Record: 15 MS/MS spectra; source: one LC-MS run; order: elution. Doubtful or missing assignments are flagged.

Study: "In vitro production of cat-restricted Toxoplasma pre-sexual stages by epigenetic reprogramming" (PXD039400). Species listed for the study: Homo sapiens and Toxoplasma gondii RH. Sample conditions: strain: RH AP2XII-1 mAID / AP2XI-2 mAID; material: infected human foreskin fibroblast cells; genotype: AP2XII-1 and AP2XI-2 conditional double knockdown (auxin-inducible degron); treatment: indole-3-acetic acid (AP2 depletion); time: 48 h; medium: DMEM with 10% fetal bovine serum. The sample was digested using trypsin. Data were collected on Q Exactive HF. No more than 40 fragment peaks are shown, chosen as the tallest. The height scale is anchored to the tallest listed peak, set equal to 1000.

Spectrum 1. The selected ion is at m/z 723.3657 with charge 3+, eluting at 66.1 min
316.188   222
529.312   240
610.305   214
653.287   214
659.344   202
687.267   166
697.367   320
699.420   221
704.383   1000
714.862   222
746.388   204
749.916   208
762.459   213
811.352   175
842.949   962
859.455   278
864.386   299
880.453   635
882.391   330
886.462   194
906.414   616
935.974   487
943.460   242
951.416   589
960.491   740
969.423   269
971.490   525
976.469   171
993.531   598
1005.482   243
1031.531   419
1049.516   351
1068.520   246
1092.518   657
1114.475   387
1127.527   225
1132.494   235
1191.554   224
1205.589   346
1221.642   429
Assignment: EPAGEGEVRPVAGDIEGVSATK (60%)
Ion assignments:
mz,ion
749.916,y15^2
842.949,y17^2
935.974,y19^2
971.490,y20^2
1005.482,b10-NH3
Likely also present: NHC(+57.02)GIASAASYPTV (2+, m/z 724.34): y3 316.188, b8 811.352, b9 882.391, b10 969.423

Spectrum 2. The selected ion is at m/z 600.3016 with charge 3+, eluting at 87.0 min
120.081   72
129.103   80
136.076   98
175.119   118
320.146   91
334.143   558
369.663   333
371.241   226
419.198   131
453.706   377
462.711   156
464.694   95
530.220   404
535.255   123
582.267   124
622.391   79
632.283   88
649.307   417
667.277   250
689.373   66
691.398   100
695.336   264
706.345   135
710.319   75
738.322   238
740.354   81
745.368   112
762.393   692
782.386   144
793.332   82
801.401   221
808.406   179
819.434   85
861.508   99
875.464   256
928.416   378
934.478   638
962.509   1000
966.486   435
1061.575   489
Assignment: RDEEHAVSIINSLC(+57.02)R (99%)
Mods: carbamidomethylation on C14; Error: +2.1 ppm; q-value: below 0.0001; Stretches of unproven order: R1-E4, N11-C14
Ion assignments:
mz,ion
175.119,y1
649.307,y5
762.393,y6
875.464,y7
962.509,y8
1061.575,y9
530.220,b4
667.277,b5
334.143,b5^2
738.322,b6
369.663,b6^2
419.198,b7^2
462.711,b8^2
632.283,y5-NH3
745.368,y6-NH3
453.706,b8-H2O^2
710.319,a6

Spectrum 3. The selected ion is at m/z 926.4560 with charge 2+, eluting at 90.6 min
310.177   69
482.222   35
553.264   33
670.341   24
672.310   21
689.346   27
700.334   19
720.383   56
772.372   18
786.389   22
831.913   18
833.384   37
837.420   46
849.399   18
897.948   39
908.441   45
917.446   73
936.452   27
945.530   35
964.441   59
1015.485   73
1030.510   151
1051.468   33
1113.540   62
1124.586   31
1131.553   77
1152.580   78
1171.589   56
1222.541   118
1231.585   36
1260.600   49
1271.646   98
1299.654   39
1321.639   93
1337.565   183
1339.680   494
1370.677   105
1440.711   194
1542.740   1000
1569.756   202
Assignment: GPQETPARPFAFAGDYK (99%)
Mods: none; Error: +1.2 ppm; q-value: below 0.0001; Stretches of unproven order: P2-Q3, P6-A7, P9-A11, G14-D15, Y16-K17
Ion assignments:
mz,ion
310.177,y2
482.222,y4
553.264,y5
700.334,y6
1015.485,y9
1171.589,y10
1339.680,y12
670.341,y12^2
1440.711,y13
1569.756,y14
897.948,y16^2
837.420,b8
1152.580,b11
1299.654,b12
1370.677,b13
1542.740,b15
1124.586,a11
1271.646,a12
917.446,precursor-H2O^2

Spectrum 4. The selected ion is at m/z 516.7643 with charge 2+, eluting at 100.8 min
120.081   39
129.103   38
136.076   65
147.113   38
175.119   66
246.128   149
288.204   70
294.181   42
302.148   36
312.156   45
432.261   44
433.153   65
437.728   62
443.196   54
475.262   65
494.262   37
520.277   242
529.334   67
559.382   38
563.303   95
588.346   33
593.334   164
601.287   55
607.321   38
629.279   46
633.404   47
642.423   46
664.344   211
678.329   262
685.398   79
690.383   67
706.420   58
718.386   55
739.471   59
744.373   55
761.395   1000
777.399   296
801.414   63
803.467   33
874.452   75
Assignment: ASPVDMWVK (99%)
Mods: none; Error: +2.9 ppm; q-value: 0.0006; Stretches of unproven order: A1-S2, W7-V8
Ion assignments:
mz,ion
147.113,y1
432.261,y3
563.303,y4
678.329,y5
777.399,y6
874.452,y7
437.728,y7^2
129.103,y1-H2O
312.156,internal PVD
433.153,internal DMW
443.196,internal PVDM
629.279,internal PVDMW
Likely also present: IDPLVSLM(+15.99)K (2+, m/z 516.30): y4 494.262, y5 593.334, y6 706.420, y7 803.467

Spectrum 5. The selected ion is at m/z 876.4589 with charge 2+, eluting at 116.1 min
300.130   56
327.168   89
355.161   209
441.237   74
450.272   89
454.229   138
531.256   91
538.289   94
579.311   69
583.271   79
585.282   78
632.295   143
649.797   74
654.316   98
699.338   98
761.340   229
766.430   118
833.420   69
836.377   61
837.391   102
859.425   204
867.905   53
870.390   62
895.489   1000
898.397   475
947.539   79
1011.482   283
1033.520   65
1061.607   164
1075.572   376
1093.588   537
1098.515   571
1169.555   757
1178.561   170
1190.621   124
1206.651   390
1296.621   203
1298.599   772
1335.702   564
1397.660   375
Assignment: KPLLENAEPTIEVDSP (90%)
Mods: none; Error: +2.5 ppm; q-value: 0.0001; Stretches of unproven order: K1-E8, P9-T10, V13-P16
Ion assignments:
mz,ion
895.489,b8
1093.588,b10
1206.651,b11
1335.702,b12
1075.572,b10-H2O
538.289,b10-H2O^2
441.237,internal EPTI

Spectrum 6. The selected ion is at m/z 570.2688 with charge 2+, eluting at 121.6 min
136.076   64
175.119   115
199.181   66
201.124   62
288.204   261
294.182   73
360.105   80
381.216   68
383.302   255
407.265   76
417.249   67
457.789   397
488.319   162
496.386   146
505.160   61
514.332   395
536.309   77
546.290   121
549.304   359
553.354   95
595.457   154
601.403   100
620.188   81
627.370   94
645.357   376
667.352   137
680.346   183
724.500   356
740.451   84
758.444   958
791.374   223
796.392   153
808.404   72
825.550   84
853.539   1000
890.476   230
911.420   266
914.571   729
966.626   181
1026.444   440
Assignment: LDDEMELFK (90%)
Mods: none; Error: +1.2 ppm; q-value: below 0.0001; Stretches of unproven order: F8-K9
Ion assignments:
mz,ion
294.182,y2
407.265,y3
536.309,y4
667.352,y5
796.392,y6
911.420,y7
1026.444,y8
201.124,a2

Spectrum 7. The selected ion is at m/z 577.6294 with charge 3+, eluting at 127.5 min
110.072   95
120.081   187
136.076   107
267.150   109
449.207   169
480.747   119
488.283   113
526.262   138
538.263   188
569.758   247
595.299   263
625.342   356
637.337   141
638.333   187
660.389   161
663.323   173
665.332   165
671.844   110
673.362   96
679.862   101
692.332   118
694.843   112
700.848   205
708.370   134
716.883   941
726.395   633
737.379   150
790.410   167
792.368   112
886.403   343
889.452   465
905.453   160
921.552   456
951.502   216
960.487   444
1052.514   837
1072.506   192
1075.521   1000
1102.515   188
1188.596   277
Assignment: EALQTLDAYTHLEAR (99%)
Mods: none; Error: +1.6 ppm; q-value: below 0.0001; Stretches of unproven order: E1-T5, L12-R15
Ion assignments:
mz,ion
488.283,y4
625.342,y5
726.395,y6
889.452,y7
960.487,y8
480.747,y8^2
1075.521,y9
538.263,y9^2
1188.596,y10
708.370,y6-H2O
700.848,y12-NH3^2
110.072,H immonium
136.076,Y immonium

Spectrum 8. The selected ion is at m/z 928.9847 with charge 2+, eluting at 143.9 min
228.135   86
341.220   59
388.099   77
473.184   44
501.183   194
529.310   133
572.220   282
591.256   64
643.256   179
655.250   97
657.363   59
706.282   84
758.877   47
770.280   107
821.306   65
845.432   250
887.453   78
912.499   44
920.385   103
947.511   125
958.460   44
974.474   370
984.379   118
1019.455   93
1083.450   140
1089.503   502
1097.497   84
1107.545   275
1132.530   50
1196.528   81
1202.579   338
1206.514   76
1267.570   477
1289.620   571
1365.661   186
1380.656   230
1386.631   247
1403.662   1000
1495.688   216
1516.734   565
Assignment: GVALLNSLDEGMQPEKR (99%)
Mods: none; Error: +4.7 ppm; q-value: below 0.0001; Stretches of unproven order: G1-A3, G11-M12, P14-R17
Ion assignments:
mz,ion
529.310,y4
657.363,y5
845.432,y7
974.474,y8
1089.503,y9
1202.579,y10
1289.620,y11
1403.662,y12
1516.734,y13
758.877,y13^2
228.135,b3
341.220,b4
1386.631,y12-NH3

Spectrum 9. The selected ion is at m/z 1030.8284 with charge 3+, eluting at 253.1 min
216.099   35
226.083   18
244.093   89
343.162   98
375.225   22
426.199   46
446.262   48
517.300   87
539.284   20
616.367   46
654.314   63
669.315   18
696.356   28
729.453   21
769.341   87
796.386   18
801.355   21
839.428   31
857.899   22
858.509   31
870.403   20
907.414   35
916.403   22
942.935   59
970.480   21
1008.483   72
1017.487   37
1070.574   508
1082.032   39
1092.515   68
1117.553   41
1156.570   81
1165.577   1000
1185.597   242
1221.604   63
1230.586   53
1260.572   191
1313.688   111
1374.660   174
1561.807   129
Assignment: NEVSTTEPAEQIDDFTKDPDEIVAALDK (90%)
Mods: none; Error: +2.2 ppm; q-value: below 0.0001; Stretches of unproven order: N1-E2, S4-E7, P8-D14, F15-T16, P19-E21, L26-K28
Ion assignments:
mz,ion
375.225,y3
446.262,y4
517.300,y5
616.367,y6
729.453,y7
1070.574,y10
1185.597,y11
1313.688,y12
1561.807,y14
1165.577,y21^2
1374.660,y25^2
244.093,b2
343.162,b3
1156.570,y21-H2O^2
226.083,b2-H2O
216.099,a2
426.199,internal PAEQ
539.284,internal PAEQI
654.314,internal PAEQID

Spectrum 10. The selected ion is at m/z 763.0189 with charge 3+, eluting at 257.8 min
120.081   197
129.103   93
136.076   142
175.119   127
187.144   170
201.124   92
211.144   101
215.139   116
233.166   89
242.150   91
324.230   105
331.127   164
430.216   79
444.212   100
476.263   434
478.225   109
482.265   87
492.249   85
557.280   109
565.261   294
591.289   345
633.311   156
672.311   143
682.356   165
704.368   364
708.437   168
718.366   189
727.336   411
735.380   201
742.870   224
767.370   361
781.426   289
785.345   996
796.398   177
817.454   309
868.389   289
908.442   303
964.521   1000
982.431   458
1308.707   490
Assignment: TNDLLDLDDLLNM(+15.99)GYSSESR (90%)
Mods: oxidation on M13; Error: +1.2 ppm; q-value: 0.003; Stretches of unproven order: T1-D3, L5-D6, L7-M13, G14-Y15, S17-S19
Ion assignments:
mz,ion
175.119,y1
478.225,y4
565.261,y5
785.345,y7
331.127,b3
444.212,b4
672.311,b6
982.431,y9-CH4SO
136.076,Y immonium

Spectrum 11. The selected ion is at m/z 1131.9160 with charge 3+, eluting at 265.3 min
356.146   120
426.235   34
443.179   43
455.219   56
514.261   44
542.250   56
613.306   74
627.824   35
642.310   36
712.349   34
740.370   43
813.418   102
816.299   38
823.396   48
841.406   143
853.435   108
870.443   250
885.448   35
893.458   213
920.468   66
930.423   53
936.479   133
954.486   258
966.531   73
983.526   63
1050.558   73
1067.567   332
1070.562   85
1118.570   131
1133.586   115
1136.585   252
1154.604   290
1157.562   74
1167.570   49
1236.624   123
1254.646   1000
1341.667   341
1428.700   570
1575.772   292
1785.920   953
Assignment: TPNLSEAQLLSPEEVPLFSSPSSLGSLSANGHK (99%)
Mods: none; Error: +4.8 ppm; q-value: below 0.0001; Stretches of unproven order: T1-L4, S5-E6, A7-Q8, P12-V15, P16-L17, P21-S22, S26-L27, S28-K33
Ion assignments:
mz,ion
613.306,y6
813.418,y8
870.443,y9
983.526,y10
1070.562,y11
1254.646,y13
627.824,y13^2
1341.667,y14
1428.700,y15
1575.772,y16
1785.920,y18
893.458,y18^2
426.235,b4
642.310,b6
841.406,b8
954.486,b9
1067.567,b10
1154.604,b11
1236.624,y13-H2O
823.396,b8-H2O
936.479,b9-H2O
1050.558,b10-NH3
1136.585,b11-H2O
356.146,internal PEE
443.179,internal SPEE

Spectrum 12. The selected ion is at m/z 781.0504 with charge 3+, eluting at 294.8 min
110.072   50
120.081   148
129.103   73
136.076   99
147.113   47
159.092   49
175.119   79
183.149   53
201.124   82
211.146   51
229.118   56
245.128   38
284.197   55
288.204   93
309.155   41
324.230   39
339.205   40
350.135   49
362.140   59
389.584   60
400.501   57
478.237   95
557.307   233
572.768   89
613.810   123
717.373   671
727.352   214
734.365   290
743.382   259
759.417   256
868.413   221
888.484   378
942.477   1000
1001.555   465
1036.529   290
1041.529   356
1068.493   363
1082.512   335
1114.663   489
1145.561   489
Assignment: NPWEDLLVM(+15.99)DAVAQWHTATK (90%)
Mods: oxidation on M9; Error: +3.6 ppm; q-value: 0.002; Stretches of unproven order: N1-L7, V8-A11, A13-Q14, H16-T19
Ion assignments:
mz,ion
147.113,y1
557.307,y5
743.382,y6
942.477,y8
1041.529,y9
868.413,b7
129.103,y1-H2O
362.140,internal VM(+15.99)D
110.072,H immonium
159.092,W immonium

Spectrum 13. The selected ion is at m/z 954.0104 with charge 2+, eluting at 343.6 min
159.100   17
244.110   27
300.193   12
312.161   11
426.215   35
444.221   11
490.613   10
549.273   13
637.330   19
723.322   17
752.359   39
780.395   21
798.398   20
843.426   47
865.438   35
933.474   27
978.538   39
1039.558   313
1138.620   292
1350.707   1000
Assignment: GWLSLPDVPVFSTSVFR (90%)
Mods: none; Error: +3.9 ppm; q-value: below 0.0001; Stretches of unproven order: G1-W2, L3-S4, P6-D7, P9-V10, F11-R17
Ion assignments:
mz,ion
843.426,y7
1039.558,y9
1138.620,y10
1350.707,y12
244.110,b2
444.221,b4
426.215,b4-H2O

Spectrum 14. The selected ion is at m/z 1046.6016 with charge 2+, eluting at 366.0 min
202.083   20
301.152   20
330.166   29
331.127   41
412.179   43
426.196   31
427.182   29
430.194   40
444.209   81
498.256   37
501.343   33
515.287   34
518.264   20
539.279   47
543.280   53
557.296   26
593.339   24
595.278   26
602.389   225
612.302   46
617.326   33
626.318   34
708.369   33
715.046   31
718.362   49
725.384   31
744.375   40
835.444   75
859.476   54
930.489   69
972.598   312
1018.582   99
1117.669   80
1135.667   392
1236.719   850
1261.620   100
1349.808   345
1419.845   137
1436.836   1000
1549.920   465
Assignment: VNSELLSLTYGTLVTQLLK (99%)
Mods: none; Error: +2.8 ppm; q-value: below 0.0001; Stretches of unproven order: V1-S3, G11-V14, Q16-K19
Ion assignments:
mz,ion
501.343,y4
602.389,y5
972.598,y9
1135.667,y10
1236.719,y11
1349.808,y12
1436.836,y13
1549.920,y14
301.152,b3
430.194,b4
543.280,b5
1117.669,y10-H2O
412.179,b4-H2O
725.384,b7-H2O
1261.620,b12-NH3
202.083,internal NS
330.166,internal SEL
331.127,internal NSE
444.209,internal NSEL

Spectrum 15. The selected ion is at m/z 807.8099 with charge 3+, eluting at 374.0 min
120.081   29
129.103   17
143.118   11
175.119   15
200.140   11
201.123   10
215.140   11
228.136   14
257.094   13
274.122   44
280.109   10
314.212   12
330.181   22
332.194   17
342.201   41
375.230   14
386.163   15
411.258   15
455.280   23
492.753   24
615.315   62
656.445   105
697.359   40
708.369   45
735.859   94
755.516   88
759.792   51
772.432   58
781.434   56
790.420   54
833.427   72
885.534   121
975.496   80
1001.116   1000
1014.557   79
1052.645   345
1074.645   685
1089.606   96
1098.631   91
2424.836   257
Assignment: LC(+57.02)FPTVRPVVLSPAEVAALLLR (90%)
Mods: carbamidomethylation on C2; Error: +4.2 ppm; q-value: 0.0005; Stretches of unproven order: L1-C2, P4-S12, P13-E15, A17-L21
Ion assignments:
mz,ion
175.119,y1
656.445,y6
755.516,y7
1052.645,y10
1001.116,y19^2
1074.645,y20^2
274.122,b2
201.123,internal TV
120.081,F immonium